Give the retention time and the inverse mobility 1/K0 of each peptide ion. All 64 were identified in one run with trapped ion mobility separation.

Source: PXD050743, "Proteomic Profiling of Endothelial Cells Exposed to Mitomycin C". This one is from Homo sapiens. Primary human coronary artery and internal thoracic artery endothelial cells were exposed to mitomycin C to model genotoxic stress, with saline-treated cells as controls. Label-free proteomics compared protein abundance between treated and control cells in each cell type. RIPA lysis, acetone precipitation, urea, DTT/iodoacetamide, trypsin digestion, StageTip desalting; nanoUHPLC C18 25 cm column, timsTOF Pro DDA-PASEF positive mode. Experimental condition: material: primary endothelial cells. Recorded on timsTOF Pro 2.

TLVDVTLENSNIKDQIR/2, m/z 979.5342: 36.2 min, 1/K0 1.184
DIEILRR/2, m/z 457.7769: 20.2 min, 1/K0 0.794
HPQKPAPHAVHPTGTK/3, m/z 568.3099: 5.6 min, 1/K0 0.845
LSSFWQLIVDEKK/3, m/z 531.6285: 52.6 min, 1/K0 0.810
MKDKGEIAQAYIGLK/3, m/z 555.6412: 22.2 min, 1/K0 0.835
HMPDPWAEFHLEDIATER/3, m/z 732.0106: 51.3 min, 1/K0 0.949
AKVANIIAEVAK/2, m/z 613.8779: 29.3 min, 1/K0 0.966
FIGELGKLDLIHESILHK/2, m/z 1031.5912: 48.1 min, 1/K0 1.234
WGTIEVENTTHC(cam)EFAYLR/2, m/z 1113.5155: 42.3 min, 1/K0 1.276
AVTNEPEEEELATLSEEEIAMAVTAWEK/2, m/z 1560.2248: 63.2 min, 1/K0 1.436
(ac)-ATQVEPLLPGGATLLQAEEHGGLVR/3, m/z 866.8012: 58.4 min, 1/K0 1.111
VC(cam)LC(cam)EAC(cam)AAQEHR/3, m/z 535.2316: 11.7 min, 1/K0 0.833
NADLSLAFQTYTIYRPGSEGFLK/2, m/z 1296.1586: 55.2 min, 1/K0 1.426
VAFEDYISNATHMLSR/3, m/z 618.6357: 53.9 min, 1/K0 0.877
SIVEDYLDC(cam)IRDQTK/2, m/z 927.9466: 45.2 min, 1/K0 1.145
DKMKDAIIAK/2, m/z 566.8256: 10.1 min, 1/K0 0.901
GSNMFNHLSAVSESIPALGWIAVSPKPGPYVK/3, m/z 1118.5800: 59.8 min, 1/K0 1.287
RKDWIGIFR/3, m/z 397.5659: 29.3 min, 1/K0 0.727
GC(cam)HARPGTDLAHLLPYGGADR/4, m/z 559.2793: 29.9 min, 1/K0 0.858
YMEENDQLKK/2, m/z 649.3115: 8.4 min, 1/K0 0.941
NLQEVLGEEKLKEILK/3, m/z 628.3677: 43.6 min, 1/K0 0.872
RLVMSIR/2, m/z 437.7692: 16.3 min, 1/K0 0.814
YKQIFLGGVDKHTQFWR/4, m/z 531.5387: 32.4 min, 1/K0 0.851
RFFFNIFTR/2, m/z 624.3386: 51.5 min, 1/K0 0.922
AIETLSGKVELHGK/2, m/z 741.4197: 17.1 min, 1/K0 1.085
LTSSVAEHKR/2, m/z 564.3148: 5.7 min, 1/K0 0.909
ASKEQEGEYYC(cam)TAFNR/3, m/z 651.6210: 17.1 min, 1/K0 0.886
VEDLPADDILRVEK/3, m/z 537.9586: 35.8 min, 1/K0 0.847
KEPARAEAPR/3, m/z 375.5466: 5.4 min, 1/K0 0.757
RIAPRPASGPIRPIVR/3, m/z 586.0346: 14.6 min, 1/K0 0.901
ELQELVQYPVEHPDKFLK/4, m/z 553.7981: 41.4 min, 1/K0 0.822
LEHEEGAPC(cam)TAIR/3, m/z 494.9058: 11.2 min, 1/K0 0.749
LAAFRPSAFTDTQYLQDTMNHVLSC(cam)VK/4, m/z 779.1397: 58.8 min, 1/K0 0.989
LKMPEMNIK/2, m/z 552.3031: 25.6 min, 1/K0 0.877
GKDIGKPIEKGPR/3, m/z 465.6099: 6.7 min, 1/K0 0.761
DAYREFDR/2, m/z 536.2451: 10.8 min, 1/K0 0.861
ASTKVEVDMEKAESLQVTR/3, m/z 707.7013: 24.3 min, 1/K0 0.939
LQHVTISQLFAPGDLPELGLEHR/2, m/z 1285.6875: 55.6 min, 1/K0 1.379
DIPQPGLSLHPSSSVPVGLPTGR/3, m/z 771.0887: 45.7 min, 1/K0 0.929
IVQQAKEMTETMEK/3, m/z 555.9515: 8.8 min, 1/K0 0.872
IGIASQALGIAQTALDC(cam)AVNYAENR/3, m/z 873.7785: 63.5 min, 1/K0 1.037
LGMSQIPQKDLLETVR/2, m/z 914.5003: 38.2 min, 1/K0 1.164
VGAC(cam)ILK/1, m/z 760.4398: 20.2 min, 1/K0 1.088
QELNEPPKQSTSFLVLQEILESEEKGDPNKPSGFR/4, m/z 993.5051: 53.3 min, 1/K0 1.096
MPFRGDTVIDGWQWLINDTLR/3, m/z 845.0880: 62.2 min, 1/K0 0.938
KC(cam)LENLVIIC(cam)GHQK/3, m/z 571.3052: 23.4 min, 1/K0 0.871
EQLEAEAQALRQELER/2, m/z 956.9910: 41.2 min, 1/K0 1.207
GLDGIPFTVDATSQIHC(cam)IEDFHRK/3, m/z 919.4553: 48.0 min, 1/K0 1.093
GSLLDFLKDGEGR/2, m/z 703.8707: 49.1 min, 1/K0 1.008
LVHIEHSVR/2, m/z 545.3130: 8.9 min, 1/K0 0.915
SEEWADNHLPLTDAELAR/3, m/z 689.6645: 38.4 min, 1/K0 0.868
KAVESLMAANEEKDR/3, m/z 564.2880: 11.5 min, 1/K0 0.866
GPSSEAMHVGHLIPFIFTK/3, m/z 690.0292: 51.5 min, 1/K0 0.940
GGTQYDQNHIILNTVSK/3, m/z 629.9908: 22.5 min, 1/K0 0.830
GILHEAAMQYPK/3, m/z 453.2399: 21.0 min, 1/K0 0.795
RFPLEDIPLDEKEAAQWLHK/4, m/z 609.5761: 50.6 min, 1/K0 0.858
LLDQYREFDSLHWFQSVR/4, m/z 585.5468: 52.0 min, 1/K0 0.871
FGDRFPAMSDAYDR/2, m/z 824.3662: 27.3 min, 1/K0 1.051
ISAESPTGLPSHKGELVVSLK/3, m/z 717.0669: 29.5 min, 1/K0 0.957
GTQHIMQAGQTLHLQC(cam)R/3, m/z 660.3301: 18.8 min, 1/K0 0.945
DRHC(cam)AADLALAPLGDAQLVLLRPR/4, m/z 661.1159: 54.0 min, 1/K0 0.945
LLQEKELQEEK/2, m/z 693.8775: 12.6 min, 1/K0 1.004
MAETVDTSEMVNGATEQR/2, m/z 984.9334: 22.9 min, 1/K0 1.112
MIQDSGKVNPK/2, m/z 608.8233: 7.7 min, 1/K0 0.952